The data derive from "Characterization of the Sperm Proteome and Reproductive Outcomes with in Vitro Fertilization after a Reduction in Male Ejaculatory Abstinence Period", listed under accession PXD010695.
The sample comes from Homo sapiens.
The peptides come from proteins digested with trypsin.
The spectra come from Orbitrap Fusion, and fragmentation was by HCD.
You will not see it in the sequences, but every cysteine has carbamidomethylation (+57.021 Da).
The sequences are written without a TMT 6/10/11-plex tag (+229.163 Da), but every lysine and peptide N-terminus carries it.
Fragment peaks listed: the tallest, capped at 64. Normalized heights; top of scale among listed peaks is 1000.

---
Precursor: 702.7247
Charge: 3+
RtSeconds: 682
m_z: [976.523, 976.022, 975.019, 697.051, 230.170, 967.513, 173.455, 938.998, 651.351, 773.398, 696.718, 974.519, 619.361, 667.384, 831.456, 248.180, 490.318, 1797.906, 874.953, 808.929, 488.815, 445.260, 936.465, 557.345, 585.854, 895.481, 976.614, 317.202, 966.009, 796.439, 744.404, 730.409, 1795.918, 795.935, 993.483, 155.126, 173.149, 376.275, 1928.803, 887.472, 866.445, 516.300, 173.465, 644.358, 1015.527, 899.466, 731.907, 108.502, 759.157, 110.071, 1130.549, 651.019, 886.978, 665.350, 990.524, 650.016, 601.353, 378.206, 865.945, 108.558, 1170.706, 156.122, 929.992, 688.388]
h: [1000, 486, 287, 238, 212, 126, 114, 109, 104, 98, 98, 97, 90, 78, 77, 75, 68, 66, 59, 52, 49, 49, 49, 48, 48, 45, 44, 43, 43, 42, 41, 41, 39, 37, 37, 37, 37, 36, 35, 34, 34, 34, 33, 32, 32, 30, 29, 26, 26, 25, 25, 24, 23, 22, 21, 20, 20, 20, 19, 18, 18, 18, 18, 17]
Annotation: y1 +K = 376.28 | y2 +N = 490.32 | y3 +E = 619.36 | y4 +K = 976.61 | y4++ = 488.82 | y5++ +H = 557.35 | y6 +G = 1170.71 | y6++ = 585.85 | y7++ +Y = 667.38 | y8++ +E = 731.91 | y9++ +Q = 795.94 | y10++ +A = 831.46 | y11++ +Q = 895.48 | b1 +S = 317.20 | b2 +Q = 445.26 | b3 +A = 516.30 | b4 +Q = 644.36 | b5 +E = 773.40 | b6 +Y = 936.47 | b7 +G = 993.48 | b8 +H = 1130.55 | b9++ +K = 744.40 | b10++ +E = 808.93 | b11++ +N = 865.95 | y3-H2O = 601.35 | y11-NH3++ = 886.98 | parent-H2O+++ = 696.72 | parent-NH3+++ = 697.05 | immonium H = 110.07 | cleaved tag = 230.17 | y9++ iso1 = 796.44 | b11++ iso1 = 866.45 | y11-NH3++ iso1 = 887.47
ID: SQAQEYGHKENK [almost certain, 99%]
Precursor mass error: +2.3 ppm | Intensity explained: 38% | Bonds covered: 11 of 11 | Organism: Homo sapiens | Specificity: one end was not made by the enzyme